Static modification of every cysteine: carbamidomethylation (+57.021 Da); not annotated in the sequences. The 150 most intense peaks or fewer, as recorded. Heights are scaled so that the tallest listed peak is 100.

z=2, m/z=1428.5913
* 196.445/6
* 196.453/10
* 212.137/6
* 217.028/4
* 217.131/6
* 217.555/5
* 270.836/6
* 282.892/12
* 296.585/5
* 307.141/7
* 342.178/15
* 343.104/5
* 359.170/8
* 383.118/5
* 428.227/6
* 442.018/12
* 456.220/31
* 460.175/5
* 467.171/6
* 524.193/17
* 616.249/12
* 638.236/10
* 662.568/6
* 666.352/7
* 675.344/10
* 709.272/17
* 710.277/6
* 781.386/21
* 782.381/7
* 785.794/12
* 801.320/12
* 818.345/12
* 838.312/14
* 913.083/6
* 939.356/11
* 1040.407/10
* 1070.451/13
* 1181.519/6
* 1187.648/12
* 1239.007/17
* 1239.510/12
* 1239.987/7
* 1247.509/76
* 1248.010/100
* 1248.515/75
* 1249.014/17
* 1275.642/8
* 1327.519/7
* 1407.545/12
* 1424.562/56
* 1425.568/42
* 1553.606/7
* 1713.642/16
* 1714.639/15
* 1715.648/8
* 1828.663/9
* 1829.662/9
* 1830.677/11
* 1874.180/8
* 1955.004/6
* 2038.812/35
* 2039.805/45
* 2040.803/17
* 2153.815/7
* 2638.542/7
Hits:
#1 TTCPPFNPLDCEPGTETTEANGCCK 90%
Modifications: only the fixed ones
Monoisotopic mass: 2855.1507 Da
Precursor mass error: +6.1 ppm
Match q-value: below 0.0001
Source protein: Uncharacterized protein (A0A671UBK6)
Neutral mass: 2855.168 Da
Residues whose order the peaks leave open: T1-C3, P4-N7, P8-L9, G14-E16, C24-K25
Interpreted peaks:
1248.010  y22++ M+1
1247.509  y22++
1248.515  y22++ M+2
1424.562  y13
2039.805  y18 M+1
1425.568  y13 M+1
2038.812  y18
456.220  internal PPFN
1239.007  y22-NH3++
709.272  y6
1249.014  y22++ M+3
524.193  y4
2040.803  y18 M+2
1713.642  y15
342.178  internal PPF
1714.639  y15 M+1
838.312  y7
1239.510  y22-NH3++ M+1
1407.545  y13-NH3
801.320  b7-NH3
818.345  b7
939.356  y8
1830.677  y16 M+2
638.236  y5
1040.407  y9
1828.663  y16
1829.662  y16 M+1
359.170  internal PFN
1715.648  y15 M+2
1553.606  y14
1327.519  y12
307.141  y2
666.352  internal PPFNPL
467.171  y3
710.277  y6 M+1

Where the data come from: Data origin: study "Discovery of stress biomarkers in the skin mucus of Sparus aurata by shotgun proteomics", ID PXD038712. The sample is from Sparus aurata. Conditions of this sample: material: skin mucus; treatment: hypoxia. The peptides result from digestion with trypsin. Acquisition was done on Q Exactive.